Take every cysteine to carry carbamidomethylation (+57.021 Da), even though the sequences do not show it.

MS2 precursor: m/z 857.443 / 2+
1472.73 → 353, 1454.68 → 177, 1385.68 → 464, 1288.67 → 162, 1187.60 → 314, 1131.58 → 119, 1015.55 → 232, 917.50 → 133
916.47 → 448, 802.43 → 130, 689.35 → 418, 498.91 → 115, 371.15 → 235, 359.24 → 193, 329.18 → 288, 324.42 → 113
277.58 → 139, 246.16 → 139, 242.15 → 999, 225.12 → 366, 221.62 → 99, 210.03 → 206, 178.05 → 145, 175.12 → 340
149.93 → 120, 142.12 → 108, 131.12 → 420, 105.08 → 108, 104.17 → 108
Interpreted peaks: y1 175.12, b2-17 225.12, b2 242.15, y2 246.16, b3 329.18, y3 359.24, internal PTGD 371.15, y6 689.35, y7 802.43, y8 916.47, y9 1015.55, y11 1187.60, y12 1288.67, y13 1385.68, y14 1472.73
Peptide candidates:
  IQSPTGDVNLSQDLAR (prob. 99%)
Mods: none
Chemical formula: C71H120N22O27
Intensity explained: 71%
Backbone bonds with an ion: 11 of 15
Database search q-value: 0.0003
Neutral mass: 1712.871 Da

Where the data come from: The protein sample was treated with trypsin for digestion. Instrument used: Orbitrap Fusion. These are deconvoluted peaks, so an ion of higher charge, the precursor included, can appear at its 1+ m/z.